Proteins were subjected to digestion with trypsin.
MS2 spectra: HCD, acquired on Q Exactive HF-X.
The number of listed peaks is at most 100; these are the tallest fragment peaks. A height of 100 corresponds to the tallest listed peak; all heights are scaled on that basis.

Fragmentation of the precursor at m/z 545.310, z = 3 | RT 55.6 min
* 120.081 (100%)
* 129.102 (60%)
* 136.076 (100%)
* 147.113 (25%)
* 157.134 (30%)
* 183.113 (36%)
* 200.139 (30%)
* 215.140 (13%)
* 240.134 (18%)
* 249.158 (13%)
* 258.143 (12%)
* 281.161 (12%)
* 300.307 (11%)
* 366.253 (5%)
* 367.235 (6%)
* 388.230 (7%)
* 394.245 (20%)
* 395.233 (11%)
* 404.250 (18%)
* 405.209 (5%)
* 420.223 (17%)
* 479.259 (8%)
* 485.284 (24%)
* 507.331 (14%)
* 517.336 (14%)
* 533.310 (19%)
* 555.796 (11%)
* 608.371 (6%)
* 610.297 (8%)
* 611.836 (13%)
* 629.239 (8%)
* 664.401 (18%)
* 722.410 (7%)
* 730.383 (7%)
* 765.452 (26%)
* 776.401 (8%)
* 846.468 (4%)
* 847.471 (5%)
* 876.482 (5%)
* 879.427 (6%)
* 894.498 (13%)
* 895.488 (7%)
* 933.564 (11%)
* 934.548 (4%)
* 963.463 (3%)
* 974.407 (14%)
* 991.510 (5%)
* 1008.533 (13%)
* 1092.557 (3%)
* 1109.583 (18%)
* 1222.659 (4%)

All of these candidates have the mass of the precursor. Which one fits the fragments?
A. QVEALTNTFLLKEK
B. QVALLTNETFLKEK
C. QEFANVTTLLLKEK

The answer is B. Matched b and y fragment ions: 3 for A, 10 for B and 3 for C.

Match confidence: 0.99
Peak assignments: {"147.11": "y(1) +K", "404.25": "y(3) +KE", "517.34": "y(4) +L", "664.40": "y(5) +F", "765.45": "y(6) +T", "894.50": "y(7) +E", "1008.53": "y(8) +N", "1109.58": "y(9) +T", "1222.66": "y(10) +L", "611.84": "y(10)++", "129.10": "y(1)-H2O", "258.14": "y(2)-H2O", "876.48": "y(7)-H2O", "991.51": "y(8)-NH3", "1092.56": "y(9)-NH3", "281.16": "b(3)-H2O", "394.25": "b(4)-H2O", "395.23": "b(4)-NH3", "507.33": "b(5)-H2O", "608.37": "b(6)-H2O", "722.41": "b(7)-H2O", "200.14": "a(2)", "215.14": "internal LT", "120.08": "immonium F"}